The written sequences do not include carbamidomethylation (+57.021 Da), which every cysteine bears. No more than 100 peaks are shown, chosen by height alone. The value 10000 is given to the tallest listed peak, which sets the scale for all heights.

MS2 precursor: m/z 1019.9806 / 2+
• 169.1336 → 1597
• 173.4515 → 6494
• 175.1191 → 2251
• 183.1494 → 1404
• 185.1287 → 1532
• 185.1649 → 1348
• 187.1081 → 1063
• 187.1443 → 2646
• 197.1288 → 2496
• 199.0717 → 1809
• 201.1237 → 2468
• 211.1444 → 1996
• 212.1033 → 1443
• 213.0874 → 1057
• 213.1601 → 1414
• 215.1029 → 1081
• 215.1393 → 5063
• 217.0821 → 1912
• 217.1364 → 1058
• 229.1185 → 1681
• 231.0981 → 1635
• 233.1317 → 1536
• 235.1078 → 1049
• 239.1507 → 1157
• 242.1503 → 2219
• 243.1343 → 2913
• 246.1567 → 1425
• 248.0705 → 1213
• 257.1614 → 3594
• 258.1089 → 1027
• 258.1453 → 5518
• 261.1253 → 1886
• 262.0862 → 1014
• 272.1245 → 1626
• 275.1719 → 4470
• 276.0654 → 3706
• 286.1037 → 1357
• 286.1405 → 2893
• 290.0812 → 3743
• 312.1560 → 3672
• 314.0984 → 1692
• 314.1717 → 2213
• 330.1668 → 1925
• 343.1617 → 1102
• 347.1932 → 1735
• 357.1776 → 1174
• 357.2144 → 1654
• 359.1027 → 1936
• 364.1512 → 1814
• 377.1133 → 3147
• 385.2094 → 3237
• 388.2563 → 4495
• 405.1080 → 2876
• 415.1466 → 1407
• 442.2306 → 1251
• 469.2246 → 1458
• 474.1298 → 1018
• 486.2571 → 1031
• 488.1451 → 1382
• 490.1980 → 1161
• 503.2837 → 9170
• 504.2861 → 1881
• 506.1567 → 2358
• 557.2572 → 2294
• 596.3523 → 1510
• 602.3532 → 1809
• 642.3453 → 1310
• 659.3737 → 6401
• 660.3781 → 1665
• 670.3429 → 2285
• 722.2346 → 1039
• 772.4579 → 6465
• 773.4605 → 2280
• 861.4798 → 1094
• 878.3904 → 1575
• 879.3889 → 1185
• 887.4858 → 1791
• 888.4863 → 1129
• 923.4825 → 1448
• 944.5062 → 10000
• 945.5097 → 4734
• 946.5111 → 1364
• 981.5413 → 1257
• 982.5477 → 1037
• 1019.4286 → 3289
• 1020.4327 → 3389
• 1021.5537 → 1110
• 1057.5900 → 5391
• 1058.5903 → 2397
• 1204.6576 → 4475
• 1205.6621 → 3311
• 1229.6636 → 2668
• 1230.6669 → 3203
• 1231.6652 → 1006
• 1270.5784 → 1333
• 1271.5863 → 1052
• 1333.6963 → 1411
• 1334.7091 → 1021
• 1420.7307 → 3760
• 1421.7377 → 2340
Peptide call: LTDCESEFLGDLGVDIQK
Assignment confidence: 0.90
Mods: only the fixed ones; Chemical formula: C87H139N21O33S; Calculated monoisotopic mass: 2037.9565 Da; Precursor error: -4.8 ppm; Intensity explained: 66%; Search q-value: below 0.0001; From protein: Tetratricopeptide repeat protein (HMPREF0397_1312, D5RDM7); Residues: 567-584; Taxon: Fusobacterium nucleatum; Observed mass: 2037.947 Da
Interpreted peaks:
y2	275.1719
y3	388.2563
y4	503.2837
y5	602.3532
y6	659.3737
y7	772.4579
y8	887.4858
y9	944.5062
y10	1057.5900
y11	1204.6576
y12	1333.6963
y13	1420.7307
b2	215.1393
b3	330.1668
b4	490.1980
y2-H2O	257.1614
y2-NH3	258.1453
y4-NH3	486.2571
y6-NH3	642.3453
b2-H2O	197.1288
b3-H2O	312.1560
a2	187.1443
internal-VD-CO	187.1081
internal-TD-H2O	199.0717
internal-DL-CO	201.1237
internal-VD	215.1029
internal-TD	217.0821
internal-DL	229.1185
internal-IQ	242.1503
internal-DC-CO	248.0705
internal-CE-CO	262.0862
internal-GVD	272.1245
internal-DC	276.0654
internal-LGD	286.1405
internal-CE	290.0812
internal-GDLG	343.1617
internal-DIQ	357.1776
internal-TDC-H2O	359.1027
internal-SEF	364.1512
internal-TDC	377.1133
internal-DLGV	385.2094
internal-DCE	405.1080
internal-TDCE	506.1567
y4 M+1	504.2861
y6 M+1	660.3781
y7 M+1	773.4605
y8 M+1	888.4863
y9 M+1	945.5097
y9 M+2	946.5111
y10 M+1	1058.5903
y11 M+1	1205.6621
y12 M+1	1334.7091
y13 M+1	1421.7377

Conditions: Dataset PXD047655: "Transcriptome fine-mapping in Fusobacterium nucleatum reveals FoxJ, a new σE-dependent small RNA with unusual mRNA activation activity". The analysed material came from Fusobacterium nucleatum subsp. nucleatum ATCC 23726. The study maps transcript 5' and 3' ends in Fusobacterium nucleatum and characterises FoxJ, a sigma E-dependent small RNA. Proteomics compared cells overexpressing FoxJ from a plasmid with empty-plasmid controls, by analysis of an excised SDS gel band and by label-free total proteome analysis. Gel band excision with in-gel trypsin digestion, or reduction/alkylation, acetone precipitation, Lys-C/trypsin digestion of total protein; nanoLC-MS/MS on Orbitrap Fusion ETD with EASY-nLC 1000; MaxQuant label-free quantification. The sample: strain: ATCC 23726; material: cells; genome: NZ_CP028109.1. The peptides come from proteins digested with trypsin. Setup: Orbitrap Fusion, HCD.